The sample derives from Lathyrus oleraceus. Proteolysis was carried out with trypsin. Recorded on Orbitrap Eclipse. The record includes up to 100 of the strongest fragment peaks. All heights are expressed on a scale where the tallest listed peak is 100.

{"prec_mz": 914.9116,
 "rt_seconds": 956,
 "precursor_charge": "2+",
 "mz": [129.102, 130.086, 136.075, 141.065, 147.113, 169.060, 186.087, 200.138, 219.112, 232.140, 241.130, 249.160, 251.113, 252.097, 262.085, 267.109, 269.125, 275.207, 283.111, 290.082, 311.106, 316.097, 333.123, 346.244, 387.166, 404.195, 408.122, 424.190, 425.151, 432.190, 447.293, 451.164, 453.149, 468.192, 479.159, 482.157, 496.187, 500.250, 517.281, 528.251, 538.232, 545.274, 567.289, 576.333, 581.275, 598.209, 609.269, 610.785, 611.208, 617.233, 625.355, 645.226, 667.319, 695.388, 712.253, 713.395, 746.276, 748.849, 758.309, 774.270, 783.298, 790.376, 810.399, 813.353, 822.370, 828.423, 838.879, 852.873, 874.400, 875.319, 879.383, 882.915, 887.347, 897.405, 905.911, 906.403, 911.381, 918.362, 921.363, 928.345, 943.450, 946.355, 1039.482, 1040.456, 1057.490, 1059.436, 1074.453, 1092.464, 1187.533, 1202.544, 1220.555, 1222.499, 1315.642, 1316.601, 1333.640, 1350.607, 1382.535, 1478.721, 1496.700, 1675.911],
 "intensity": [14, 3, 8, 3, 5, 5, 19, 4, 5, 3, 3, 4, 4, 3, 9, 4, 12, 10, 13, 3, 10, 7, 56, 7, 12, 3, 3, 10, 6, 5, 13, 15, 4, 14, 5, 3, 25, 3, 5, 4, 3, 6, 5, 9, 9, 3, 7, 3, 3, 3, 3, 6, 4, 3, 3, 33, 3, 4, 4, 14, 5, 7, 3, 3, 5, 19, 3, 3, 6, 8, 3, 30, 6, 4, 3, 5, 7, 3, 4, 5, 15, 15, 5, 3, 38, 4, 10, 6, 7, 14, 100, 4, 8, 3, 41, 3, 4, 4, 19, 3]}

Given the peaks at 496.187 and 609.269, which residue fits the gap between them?
The two peaks differ by 113.082; this matches leucine or isoleucine (L/I), residue mass 113.084.

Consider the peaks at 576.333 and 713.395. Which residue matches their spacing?
The match is histidine (H): gap 137.062, residue mass 137.059.

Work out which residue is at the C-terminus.
K, that is, lysine.

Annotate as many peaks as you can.
y1-H2O: 129.102
y1-NH3: 130.086
imm Y: 136.075
y1: 147.113
b2-NH3: 169.060
b2: 186.087
int(AK): 200.138
int(NM[+15.9949]): 262.085
int(HE): 267.109
b3-CH4SO: 269.125
y2: 275.207
int(M[+15.9949]Y-CO): 283.111
int(M[+15.9949]Y): 311.106
b3-NH3: 316.097
b3: 333.123
y3: 346.244
int(M[+15.9949]YI): 424.190
int(NM[+15.9949]Y): 425.151
b4-CH4SO: 432.190
y4: 447.293
a4: 468.192
b4-NH3: 479.159
b4: 496.187
int(NM[+15.9949]YI): 538.232
b5-CH4SO: 545.274
y5: 576.333
a5: 581.275
b5: 609.269
y10(2+): 610.785
y11(2+): 667.319
y6-H2O: 695.388
y6: 713.395
y12(2+): 748.849
y13-CH4SO(2+): 790.376
y7-H2O: 810.399
y13(2+): 822.370
y7: 828.423
y14(2+): 879.383
precursor-CH4SO(2+): 882.915
precursor-H2O(2+): 905.911
precursor-NH3(2+): 906.403
y8: 943.450
y9-H2O: 1039.482
y9-NH3: 1040.456
y9: 1057.490
y10-H2O: 1202.544
y10: 1220.555
y11-H2O: 1315.642
y11-NH3: 1316.601
y11: 1333.640
b11: 1382.535
y12: 1496.700

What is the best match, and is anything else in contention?
ANM[+15.9949]YIYNDDHETAKK, probability 99%

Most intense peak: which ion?
m/z 1220.555 is y10: the last 10 residues (YNDDHETAKK), charge 1+.